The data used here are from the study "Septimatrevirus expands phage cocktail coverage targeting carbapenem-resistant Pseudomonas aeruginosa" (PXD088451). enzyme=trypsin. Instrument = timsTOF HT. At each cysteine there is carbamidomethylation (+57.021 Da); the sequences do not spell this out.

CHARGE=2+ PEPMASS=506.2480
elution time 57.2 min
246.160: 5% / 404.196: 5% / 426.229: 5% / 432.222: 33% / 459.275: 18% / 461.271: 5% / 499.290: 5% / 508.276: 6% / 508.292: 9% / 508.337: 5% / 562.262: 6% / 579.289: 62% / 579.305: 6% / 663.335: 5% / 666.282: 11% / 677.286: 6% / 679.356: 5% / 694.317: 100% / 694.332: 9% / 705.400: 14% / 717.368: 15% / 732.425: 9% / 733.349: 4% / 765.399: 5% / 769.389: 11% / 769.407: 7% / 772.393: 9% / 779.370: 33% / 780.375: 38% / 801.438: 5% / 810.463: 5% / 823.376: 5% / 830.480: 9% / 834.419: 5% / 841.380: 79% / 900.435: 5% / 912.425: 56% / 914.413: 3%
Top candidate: VAFDFGEAR, probability 99%
Mods: none | Calculated monoisotopic mass: 1010.4821 Da | Error: -0.7 ppm | Intensity explained: 56% | Cleavages seen: 6 of 8 | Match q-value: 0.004 | Measured neutral mass: 1010.481 Da
Identified fragments: y6 at 694.317, y7 at 841.380, y5 at 579.289, y8 at 912.425, y4 at 432.222, y6-NH3 at 677.286, b5-H2O at 562.262, y2 at 246.160, y7-H2O at 823.376